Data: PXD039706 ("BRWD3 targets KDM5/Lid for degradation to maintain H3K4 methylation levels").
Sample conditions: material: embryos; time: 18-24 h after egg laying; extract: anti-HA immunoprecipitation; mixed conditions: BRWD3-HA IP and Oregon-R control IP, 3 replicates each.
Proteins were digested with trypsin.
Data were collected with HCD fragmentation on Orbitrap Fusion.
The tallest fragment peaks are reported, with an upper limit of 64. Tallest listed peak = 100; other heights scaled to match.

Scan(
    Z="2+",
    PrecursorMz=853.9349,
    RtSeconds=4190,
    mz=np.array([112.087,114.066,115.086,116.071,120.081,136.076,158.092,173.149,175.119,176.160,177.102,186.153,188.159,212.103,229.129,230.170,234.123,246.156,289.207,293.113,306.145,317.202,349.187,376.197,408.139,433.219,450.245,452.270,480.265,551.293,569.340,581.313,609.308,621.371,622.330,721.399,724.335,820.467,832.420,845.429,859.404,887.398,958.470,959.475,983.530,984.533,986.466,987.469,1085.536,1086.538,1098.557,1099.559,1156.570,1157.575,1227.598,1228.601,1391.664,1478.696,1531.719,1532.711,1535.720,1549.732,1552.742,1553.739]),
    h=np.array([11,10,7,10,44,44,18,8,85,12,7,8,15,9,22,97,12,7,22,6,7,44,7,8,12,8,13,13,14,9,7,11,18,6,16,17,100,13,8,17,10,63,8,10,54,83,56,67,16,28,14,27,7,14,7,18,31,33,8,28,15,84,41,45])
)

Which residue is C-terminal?
It is arginine (R).

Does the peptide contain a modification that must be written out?
Yes. On the peptide: a TMT 6/10/11-plex tag on the N-terminus.

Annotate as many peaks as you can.
175.119	y1
246.156	y2
450.245	y4
551.293	y5
622.330	y6
721.399	y7
820.467	y8
983.530	y9
1098.557	y10
1227.598	y11
317.202	b1
480.265	b2
609.308	b3
724.335	b4
887.398	b5
986.466	b6
1085.536	b7
1156.570	b8
158.092	y1-17
229.129	y2-17
376.197	y3-17
433.219	y4-17
289.207	a1
452.270	a2
581.313	a3
859.404	a5
958.470	a6
293.113	int YE
306.145	int TGF
408.139	int YED
112.087	imm(R-17)
120.081	imm(F)
136.076	imm(Y)
230.170	tag ion
987.469	b6 M+1

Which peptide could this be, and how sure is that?
[+229.1629]-SYEDYVVATGFAR, probability 0.99

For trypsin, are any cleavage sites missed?
There are none.